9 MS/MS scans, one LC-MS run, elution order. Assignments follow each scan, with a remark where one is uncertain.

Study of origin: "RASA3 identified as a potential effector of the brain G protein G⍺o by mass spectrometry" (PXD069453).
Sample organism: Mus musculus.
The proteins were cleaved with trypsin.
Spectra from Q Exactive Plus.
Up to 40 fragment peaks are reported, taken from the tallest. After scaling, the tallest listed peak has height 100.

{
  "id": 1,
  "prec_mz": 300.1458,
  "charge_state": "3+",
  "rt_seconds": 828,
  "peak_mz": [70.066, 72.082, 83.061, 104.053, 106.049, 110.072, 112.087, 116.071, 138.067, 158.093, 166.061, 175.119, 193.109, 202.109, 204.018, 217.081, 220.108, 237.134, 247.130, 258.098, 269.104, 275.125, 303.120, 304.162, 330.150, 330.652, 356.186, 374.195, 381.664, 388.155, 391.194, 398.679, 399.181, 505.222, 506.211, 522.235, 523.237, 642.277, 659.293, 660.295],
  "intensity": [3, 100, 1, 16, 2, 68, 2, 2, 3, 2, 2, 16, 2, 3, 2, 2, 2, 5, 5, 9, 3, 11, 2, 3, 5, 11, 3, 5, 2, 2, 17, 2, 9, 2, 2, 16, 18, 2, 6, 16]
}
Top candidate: VHHMSER with an M+3 precursor
How sure: strong
Identified fragments:
V immonium 72.082
H immonium 110.072
y4+ M+1 523.237
y3+ 391.194
y5+ M+1 660.295
y1+ 175.119
y4+ 522.235
M immonium 104.053
internal HH 275.125
y5++ M+1 330.652
y6++ M+1 399.181
y5+ 659.293
b2+ 237.134
y5++ 330.150
b3+ 374.195
internal HH-CO 247.130
y2+ 304.162
b3-H2O+ 356.186
y1-NH3+ 158.093
R-NH3 immonium 112.087
internal SE 217.081
y6++ 398.679

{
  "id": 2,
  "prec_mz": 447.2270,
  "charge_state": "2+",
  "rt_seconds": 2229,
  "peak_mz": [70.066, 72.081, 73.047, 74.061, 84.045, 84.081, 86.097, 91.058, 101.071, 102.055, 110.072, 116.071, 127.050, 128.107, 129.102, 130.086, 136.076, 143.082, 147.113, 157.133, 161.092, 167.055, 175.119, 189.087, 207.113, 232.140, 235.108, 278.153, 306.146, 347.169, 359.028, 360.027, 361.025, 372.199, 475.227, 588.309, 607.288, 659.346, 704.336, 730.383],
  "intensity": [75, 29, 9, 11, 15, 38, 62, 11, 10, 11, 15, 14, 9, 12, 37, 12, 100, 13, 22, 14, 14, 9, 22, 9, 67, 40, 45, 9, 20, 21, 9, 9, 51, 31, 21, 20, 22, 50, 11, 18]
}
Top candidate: YAALQN[+0.9840]GR
How sure: very strong
Identified fragments:
Y immonium 136.076
a2+ 207.113
L/I immonium 86.097
y6+ 659.346
b2+ 235.108
y2+ 232.140
y1+ 175.119
y4+ 475.227
y3+ 347.169
y5+ 588.309
b3+ 306.146
y7+ 730.383
Q-NH3 immonium 84.045
internal AA 143.082
Q immonium 101.071
a3+ 278.153

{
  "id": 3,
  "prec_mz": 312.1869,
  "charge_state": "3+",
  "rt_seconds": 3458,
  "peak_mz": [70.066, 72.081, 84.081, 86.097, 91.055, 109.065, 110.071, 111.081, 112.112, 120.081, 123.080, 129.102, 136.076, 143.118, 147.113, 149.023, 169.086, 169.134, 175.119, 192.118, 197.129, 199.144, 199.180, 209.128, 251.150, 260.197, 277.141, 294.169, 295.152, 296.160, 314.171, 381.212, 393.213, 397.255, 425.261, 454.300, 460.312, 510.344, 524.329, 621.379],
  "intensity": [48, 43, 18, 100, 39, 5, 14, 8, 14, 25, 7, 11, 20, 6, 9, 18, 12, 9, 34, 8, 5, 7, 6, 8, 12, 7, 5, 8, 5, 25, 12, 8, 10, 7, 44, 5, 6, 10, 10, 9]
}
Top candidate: [+26.0157]-LSSPVLHR
How sure: strong
Identified fragments:
L/I immonium 86.097
P immonium 70.066
y3+ 425.261
V immonium 72.081
y1+ 175.119
b3-H2O+ 296.160
H immonium 110.071
a1+ 112.112
b3+ 314.171
internal LH 251.150
b4-H2O+ 393.213
y4+ 524.329
y5+ 621.379
internal PV-CO 169.134
y2-H2O+ 294.169
b2-H2O+ 209.128
a2+ 199.144
y2-NH3+ 295.152
internal PV 197.129

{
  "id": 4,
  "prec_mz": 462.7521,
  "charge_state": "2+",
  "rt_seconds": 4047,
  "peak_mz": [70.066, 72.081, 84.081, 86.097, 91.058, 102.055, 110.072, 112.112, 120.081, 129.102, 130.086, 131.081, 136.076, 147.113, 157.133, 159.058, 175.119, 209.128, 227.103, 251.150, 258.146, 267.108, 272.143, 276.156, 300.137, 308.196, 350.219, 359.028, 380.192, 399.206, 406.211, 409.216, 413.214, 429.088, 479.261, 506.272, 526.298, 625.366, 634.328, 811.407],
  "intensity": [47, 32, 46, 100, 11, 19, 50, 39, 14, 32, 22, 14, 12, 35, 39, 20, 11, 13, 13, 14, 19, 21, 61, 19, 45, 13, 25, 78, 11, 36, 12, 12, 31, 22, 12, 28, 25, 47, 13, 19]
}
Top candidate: [+26.0157]-LC[+57.0215]VLHEK
How sure: strong
Identified fragments:
L/I immonium 86.097
a2+ 272.143
H immonium 110.072
y5+ 625.366
K-NH3 immonium 84.081
b2+ 300.137
a1+ 112.112
b3+ 399.206
y1+ 147.113
y1-H2O+ 129.102
V immonium 72.081
y3+ 413.214
y4+ 526.298
internal VLH 350.219
y1-NH3+ 130.086
internal HE 267.108
y2+ 276.156
E immonium 102.055
y2-H2O+ 258.146
internal LH 251.150
internal VLHE 479.261
internal LHE 380.192

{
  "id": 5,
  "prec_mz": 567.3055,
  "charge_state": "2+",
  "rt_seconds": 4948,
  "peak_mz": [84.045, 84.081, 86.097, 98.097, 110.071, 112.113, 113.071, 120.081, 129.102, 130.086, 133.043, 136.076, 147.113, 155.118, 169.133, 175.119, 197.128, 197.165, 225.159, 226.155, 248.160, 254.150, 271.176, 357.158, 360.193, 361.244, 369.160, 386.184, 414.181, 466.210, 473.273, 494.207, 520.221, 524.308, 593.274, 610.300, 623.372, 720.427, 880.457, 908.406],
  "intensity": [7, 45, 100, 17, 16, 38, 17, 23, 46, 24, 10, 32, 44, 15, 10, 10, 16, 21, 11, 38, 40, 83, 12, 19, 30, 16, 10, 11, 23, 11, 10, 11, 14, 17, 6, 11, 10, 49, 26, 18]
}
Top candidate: [+26.0157]-INC[+57.0215]PVYITK
How sure: strong
Identified fragments:
L/I immonium 86.097
b2+ 254.150
y6+ 720.427
y1-H2O+ 129.102
K-NH3 immonium 84.081
y1+ 147.113
y2+ 248.160
a1+ 112.113
a2+ 226.155
Y immonium 136.076
internal PVY 360.193
y7+ 880.457
y1-NH3+ 130.086
b3+ 414.181
internal C[+57.0215]PV 357.158
y4+ 524.308
internal PV 197.128
y3+ 361.244
internal C[+57.0215]PVY 520.221
b4-NH3+ 494.207
b5+ 610.300
a3+ 386.184
y5+ 623.372
C(cam) immonium 133.043
internal PVYI 473.273
internal PV-CO 169.133
b5-NH3+ 593.274

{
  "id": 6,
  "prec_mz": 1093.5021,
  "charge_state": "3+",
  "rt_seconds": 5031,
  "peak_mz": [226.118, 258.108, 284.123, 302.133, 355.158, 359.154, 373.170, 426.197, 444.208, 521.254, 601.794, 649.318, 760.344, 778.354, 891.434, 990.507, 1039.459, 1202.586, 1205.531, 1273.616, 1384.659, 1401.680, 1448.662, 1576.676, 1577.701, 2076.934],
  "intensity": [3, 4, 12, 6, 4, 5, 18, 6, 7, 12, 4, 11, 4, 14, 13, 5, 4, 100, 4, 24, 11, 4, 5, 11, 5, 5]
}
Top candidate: ATEAAPQPHEASGEAEATEQAPDVLEQADTSK
How sure: weak
Identified fragments:
y11+ 1202.586
y12+ 1273.616
b4+ 373.170
y7+ 778.354
y8+ 891.434
y5+ 521.254
b3-H2O+ 284.123
y13-NH3+ 1384.659
y6+ 649.318
b16+ 1576.676
b5+ 444.208
b5-H2O+ 426.197
b3+ 302.133
y9+ 990.507
internal TEQ 359.154
y13+ 1401.680
y11++ 601.794
b4-H2O+ 355.158
internal EQ 258.108
y7-H2O+ 760.344
internal PQ 226.118

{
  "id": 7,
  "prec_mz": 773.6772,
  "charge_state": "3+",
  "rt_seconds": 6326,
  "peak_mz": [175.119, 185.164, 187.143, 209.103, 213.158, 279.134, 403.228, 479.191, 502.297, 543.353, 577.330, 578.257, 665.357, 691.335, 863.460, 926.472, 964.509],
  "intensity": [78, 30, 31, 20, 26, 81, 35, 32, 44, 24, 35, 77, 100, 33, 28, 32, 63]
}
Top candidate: [+26.0157]-EGEHVIDQGDDGDNFYVIDR
How sure: very weak
Identified fragments:
y5+ 665.357
y1+ 175.119
b5+ 578.257
y4+ 502.297
y3+ 403.228
b6+ 691.335
b4+ 479.191
y7+ 926.472
internal VI-CO 185.164
internal VI 213.158

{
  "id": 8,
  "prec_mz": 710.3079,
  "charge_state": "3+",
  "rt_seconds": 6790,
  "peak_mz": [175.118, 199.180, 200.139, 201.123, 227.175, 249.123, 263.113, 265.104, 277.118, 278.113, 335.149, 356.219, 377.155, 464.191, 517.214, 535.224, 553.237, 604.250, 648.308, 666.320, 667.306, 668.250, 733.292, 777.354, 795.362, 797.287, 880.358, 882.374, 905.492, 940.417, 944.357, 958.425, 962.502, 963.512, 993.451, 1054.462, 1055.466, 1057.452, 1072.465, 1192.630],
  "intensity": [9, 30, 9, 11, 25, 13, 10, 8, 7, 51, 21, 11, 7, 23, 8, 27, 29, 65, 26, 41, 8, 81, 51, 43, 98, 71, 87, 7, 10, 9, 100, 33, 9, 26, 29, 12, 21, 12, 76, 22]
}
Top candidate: [+42.0106]-THNSALEYNIFEGM[+15.9949]EC[+57.0215]R
How sure: strong
Identified fragments:
y7+ 944.357
b7+ 795.362
y7-CH4SO+ 880.358
y5+ 668.250
b9+ 1072.465
y6+ 797.287
y5-CH4SO+ 604.250
internal YN 278.113
y6-CH4SO+ 733.292
b7-H2O+ 777.354
b6+ 666.320
b8+ 958.425
y8-CH4SO+ 993.451
b5+ 553.237
b5-H2O+ 535.224
b6-H2O+ 648.308
y3+ 464.191
y2+ 335.149
y8+ 1057.452
b9-H2O+ 1054.462
b2-H2O+ 263.113
b8-H2O+ 940.417
y1+ 175.118
b3-H2O+ 377.155
b5++ 277.118

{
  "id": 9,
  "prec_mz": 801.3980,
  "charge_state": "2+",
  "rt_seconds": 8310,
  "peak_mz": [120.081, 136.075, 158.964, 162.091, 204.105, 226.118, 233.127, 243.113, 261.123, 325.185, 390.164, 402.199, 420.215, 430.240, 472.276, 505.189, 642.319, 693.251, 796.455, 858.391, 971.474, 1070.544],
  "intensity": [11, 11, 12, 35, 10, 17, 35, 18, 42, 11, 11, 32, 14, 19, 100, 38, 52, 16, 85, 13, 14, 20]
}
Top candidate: [+42.0106]-FAEDMGIPQVPVEK
How sure: weak
Identified fragments:
y4+ 472.276
y7+ 796.455
b2+ 261.123
b4+ 505.189
a1+ 162.091
a2+ 233.127
b2-H2O+ 243.113
internal PQ 226.118
b6+ 693.251
F immonium 120.081
internal PQV 325.185
b3+ 390.164